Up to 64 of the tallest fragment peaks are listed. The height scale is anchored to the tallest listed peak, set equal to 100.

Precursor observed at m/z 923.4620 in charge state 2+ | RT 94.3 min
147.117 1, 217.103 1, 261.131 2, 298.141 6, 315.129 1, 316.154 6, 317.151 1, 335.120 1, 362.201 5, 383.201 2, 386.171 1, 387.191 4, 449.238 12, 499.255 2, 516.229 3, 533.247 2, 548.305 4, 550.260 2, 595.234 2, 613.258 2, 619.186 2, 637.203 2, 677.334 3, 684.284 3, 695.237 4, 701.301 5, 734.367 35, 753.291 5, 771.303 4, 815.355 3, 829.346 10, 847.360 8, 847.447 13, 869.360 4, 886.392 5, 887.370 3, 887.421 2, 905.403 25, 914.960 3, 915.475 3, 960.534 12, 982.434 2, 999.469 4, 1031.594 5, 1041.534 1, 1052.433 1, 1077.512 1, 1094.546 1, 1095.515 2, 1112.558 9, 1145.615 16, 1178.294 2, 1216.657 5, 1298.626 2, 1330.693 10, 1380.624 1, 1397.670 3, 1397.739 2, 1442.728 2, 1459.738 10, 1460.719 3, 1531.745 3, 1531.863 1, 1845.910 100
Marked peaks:
- 362.201: y3
- 449.238: y4
- 548.305: y5
- 677.334: y6
- 734.367: y7
- 847.447: y8
- 960.534: y9
- 1031.594: y10
- 1145.615: y11
- 1216.657: y12
- 1330.693: y13
- 1459.738: y14
- 316.154: b3
- 387.191: b4
- 516.229: b5
- 701.301: b7
- 815.355: b8
- 886.392: b9
- 999.469: b10
- 1112.558: b11
- 1298.626: b13
- 1397.670: b14
- 1442.728: y14-NH3
- 298.141: b3-H2O
- 613.258: b6-NH3
- 684.284: b7-NH3
- 869.360: b9-NH3
- 982.434: b10-NH3
- 1094.546: b11-H2O
- 1095.515: b11-NH3
- 914.960: precursor-NH3 2+
- 1845.910: precursor
- 315.129: int(AEN)
Likeliest peptide: DSLAENANALIGEVSTNK
Match confidence: 0.99
Chemical formula: C76H128N22O31; Calculated mass: 1844.9116 Da; Precursor mass error: -1.2 ppm; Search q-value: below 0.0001; Precursor neutral mass: 1844.909 Da; Order not fixed by the main ion series: D1-L3, T16-K18

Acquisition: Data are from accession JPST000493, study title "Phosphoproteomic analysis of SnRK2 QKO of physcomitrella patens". Proteins were subjected to digestion with trypsin. The measurements were made on TripleTOF 5600.